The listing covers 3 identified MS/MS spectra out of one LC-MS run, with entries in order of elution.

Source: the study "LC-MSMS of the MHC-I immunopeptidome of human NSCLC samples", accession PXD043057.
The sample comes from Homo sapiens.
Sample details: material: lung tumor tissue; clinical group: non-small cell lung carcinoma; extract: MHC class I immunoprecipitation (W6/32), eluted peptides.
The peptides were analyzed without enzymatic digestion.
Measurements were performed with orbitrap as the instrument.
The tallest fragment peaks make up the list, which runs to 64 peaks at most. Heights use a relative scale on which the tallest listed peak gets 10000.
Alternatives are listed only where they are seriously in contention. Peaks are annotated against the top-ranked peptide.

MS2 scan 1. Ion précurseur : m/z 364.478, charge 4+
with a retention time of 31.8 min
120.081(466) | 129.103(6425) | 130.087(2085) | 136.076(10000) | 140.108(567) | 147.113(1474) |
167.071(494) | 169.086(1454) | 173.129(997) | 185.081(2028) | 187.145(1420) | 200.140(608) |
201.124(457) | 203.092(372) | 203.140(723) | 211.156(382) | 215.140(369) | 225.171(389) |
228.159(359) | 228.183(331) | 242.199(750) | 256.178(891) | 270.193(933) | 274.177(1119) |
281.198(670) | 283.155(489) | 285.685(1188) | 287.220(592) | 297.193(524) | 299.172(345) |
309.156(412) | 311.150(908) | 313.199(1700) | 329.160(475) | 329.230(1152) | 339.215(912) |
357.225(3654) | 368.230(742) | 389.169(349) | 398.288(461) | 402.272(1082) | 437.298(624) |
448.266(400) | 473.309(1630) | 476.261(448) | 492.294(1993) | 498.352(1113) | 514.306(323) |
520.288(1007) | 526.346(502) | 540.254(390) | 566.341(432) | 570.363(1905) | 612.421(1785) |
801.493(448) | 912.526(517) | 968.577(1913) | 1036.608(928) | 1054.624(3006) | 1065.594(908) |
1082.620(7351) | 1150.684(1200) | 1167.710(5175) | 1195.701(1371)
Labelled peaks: 147.113 y1 +K | 187.145 y3(2+) +LL | 801.493 y7 | 270.193 b2 +RL | 398.288 b3 +K | 228.159 b4(2+) +G | 526.346 b5 +A | 968.577 b9 | 1082.620 b10 +N | 1195.701 b11 +L | 129.103 y1-H2O | 130.087 y1-NH3 | 912.526 y8-NH3 | 437.298 b4-H2O | 1065.594 b10-NH3 | 242.199 a2 | 498.352 a5 | 1054.624 a10 | 1167.710 a11
ID: RLKGAQTGRNLLK
Confidence: confident
Formula: C62H115N23O17 | Theoretical neutral mass: 1453.8841 Da | Backbone bonds with an ion: 9 of 12

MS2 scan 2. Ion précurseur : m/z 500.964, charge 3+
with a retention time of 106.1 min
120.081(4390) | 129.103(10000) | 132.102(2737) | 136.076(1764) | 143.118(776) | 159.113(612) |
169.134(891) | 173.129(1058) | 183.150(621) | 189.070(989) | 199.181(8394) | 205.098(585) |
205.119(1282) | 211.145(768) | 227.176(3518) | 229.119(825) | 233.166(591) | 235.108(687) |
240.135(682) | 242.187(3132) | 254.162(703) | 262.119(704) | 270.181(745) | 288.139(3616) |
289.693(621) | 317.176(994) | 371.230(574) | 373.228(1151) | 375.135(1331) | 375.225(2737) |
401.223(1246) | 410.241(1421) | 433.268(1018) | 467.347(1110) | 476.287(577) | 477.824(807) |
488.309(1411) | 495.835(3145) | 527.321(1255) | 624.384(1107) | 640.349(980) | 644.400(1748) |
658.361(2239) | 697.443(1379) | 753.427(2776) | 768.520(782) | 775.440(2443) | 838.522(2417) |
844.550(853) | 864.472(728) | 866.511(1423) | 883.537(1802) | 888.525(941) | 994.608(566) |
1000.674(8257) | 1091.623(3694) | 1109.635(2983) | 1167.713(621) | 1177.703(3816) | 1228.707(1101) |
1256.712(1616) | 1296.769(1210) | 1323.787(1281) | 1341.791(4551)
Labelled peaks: 132.102 y1 +L | 254.162 b2 +PR | 624.384 b5 +KIE | 753.427 b6 +E | 866.511 b7 +I | 994.608 b8 +K | 1109.635 b9 +D | 1256.712 b10 +F | 227.176 y2-H2O | 1091.623 b9-H2O | 838.522 a7 | 1228.707 a10 | 120.081 imm F
ID: PRKIEEIKDFLL
Confidence: confident
Formula: C70H117N17O19 | Theoretical neutral mass: 1499.8712 Da | Backbone bonds with an ion: 8 of 11

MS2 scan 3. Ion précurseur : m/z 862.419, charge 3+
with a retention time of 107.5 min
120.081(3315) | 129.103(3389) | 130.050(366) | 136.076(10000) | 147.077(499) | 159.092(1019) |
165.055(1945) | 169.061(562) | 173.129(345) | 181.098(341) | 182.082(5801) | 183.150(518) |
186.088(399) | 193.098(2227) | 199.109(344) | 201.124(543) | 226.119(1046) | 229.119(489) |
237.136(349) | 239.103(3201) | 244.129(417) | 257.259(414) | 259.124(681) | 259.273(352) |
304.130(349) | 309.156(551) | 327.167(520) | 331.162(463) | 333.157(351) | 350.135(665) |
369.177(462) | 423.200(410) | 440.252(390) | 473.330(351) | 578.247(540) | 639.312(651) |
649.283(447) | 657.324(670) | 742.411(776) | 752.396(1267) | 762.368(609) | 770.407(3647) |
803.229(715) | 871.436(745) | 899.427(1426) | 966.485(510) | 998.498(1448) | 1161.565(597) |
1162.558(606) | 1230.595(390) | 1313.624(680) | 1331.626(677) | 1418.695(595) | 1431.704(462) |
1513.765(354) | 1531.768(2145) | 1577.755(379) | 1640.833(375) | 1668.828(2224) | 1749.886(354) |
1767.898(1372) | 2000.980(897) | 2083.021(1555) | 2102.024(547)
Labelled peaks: 182.082 y1 +Y | 239.103 y2 +G | 244.129 b2 +KD | 331.162 b3 +S | 657.324 b6 +PQT | 770.407 b7 +I | 1418.695 b13 | 1531.768 b14 +L | 1668.828 b15 +H | 1767.898 b16 +V | 350.135 y3-H2O | 1162.558 y21-H2O(2+) | 226.119 b2-H2O | 639.312 b6-H2O | 752.396 b7-H2O | 1513.765 b14-H2O | 1749.886 b16-H2O | 2000.980 b18-NH3 | 2102.024 b19-NH3 | 742.411 a7 | 1640.833 a15 | 173.129 TV-CO internal | 181.098 PT-H2O internal | 199.109 PT internal | 201.124 TV internal | 229.119 VE internal | 237.136 HV internal | 309.156 PQT-H2O internal | 327.167 PQT internal | 440.252 PQTI internal | 578.247 PTYTD internal | 649.283 PTYTDA internal | 136.076 imm Y
ID: KDSPQTIPTYTDALHVYSTVEGY
Confidence: fairly confident
Formula: C116H173N27O40 | Theoretical neutral mass: 2584.2333 Da | Backbone bonds with an ion: 10 of 22